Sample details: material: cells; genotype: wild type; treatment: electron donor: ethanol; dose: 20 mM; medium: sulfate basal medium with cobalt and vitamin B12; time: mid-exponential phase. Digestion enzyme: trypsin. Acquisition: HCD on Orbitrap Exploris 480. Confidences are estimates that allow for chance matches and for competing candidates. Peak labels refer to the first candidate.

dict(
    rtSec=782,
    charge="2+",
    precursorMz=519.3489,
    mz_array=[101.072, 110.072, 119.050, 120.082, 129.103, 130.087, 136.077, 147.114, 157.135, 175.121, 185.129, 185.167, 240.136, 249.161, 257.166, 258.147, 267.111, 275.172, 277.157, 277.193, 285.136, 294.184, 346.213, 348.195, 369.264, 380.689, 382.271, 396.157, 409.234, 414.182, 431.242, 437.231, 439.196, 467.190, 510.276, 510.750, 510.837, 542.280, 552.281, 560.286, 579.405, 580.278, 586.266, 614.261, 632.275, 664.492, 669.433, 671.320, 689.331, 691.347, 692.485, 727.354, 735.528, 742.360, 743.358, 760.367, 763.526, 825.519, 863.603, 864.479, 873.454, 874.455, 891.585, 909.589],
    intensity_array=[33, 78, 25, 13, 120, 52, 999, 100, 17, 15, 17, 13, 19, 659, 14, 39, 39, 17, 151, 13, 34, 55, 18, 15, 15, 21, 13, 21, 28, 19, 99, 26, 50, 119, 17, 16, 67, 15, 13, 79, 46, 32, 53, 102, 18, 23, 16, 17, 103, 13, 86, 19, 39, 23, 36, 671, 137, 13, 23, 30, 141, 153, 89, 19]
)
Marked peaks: Imm-Q 101.072, y1-H2O 129.103, y1-NH3 130.087, y1 147.114, a2 185.167, y2-NH3 258.147, y2 275.172, y3 346.213, b3 369.264, b7²⁺ 382.271, precursor-NH3²⁺ 510.837, b5 579.405, a6 664.492, y6 669.433, b6 692.485, a7 735.528, b7 763.526, b8 891.585
Ranked matches:
  VIRPILAQK	0.90
Modifications: none
Elemental formula: C48H88N14O11
Calculated mass: 1036.6757 Da
Precursor error: +7.3 ppm
Intensity explained: 18%
Bond coverage: 5 of 8
Precursor neutral mass: 1036.683 Da
Order not fixed by the main ion series: V1-R3, P4-I5